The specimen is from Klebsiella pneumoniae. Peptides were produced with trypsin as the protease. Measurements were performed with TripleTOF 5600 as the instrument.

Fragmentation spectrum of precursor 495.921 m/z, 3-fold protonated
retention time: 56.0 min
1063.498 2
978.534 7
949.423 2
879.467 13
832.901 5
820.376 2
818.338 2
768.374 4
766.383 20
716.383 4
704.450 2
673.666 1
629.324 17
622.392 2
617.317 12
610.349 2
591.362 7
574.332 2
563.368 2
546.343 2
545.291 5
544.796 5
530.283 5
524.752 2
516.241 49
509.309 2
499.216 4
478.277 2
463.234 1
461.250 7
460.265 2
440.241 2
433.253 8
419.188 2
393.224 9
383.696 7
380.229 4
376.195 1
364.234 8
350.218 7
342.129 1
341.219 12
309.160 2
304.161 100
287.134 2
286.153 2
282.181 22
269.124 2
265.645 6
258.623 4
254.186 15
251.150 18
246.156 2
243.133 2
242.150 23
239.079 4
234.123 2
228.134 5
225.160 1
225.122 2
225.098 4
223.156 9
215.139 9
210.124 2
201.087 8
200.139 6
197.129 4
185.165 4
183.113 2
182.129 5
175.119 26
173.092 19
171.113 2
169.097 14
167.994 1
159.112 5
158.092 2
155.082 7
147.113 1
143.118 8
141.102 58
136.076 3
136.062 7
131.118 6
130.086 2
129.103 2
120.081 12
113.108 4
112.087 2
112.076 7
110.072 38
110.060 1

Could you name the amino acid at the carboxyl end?
R, arginine.

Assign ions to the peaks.
175.12 = y1+, 304.16 = y2+, 419.19 = y3+, 516.24 = y4+, 258.62 = y4++, 629.32 = y5+, 766.38 = y6+, 383.70 = y6++, 879.47 = y7+, 440.24 = y7++, 978.53 = y8+, 610.35 = y10++, 158.09 = y1-NH3+, 286.15 = y2-H2O+, 287.13 = y2-NH3+, 499.22 = y4-NH3+, 544.80 = y9-H2O++, 545.29 = y9-NH3++, 169.10 = b2-H3PO4+, 282.18 = b3-H3PO4+, 509.31 = b5-H3PO4+, 622.39 = b6-H3PO4+, 380.23 = b7-H3PO4++, 239.08 = a2+, 200.14 = internal-QV-CO, 223.16 = internal-LH-CO, 228.13 = internal-QV, 242.15 = internal-LQ, 251.15 = internal-LH, 341.22 = internal-VLQ, 342.13 = internal-PDE, 350.22 = internal-VLH, 364.23 = internal-LHI, 478.28 = internal-QVLH, 110.07 = imm H, 112.09 = imm R-NH3

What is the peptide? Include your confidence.
S[+79.9663]VLQVLHIPDER
Confidence in the match: confident, 99%
Probable co-eluting peptide: AELEEYREELVSHFAR (4+), giving 201.09 = b2+, 246.16 = y2+, 393.22 = y3+, 530.28 = y4+, 617.32 = y5+, 716.38 = y6+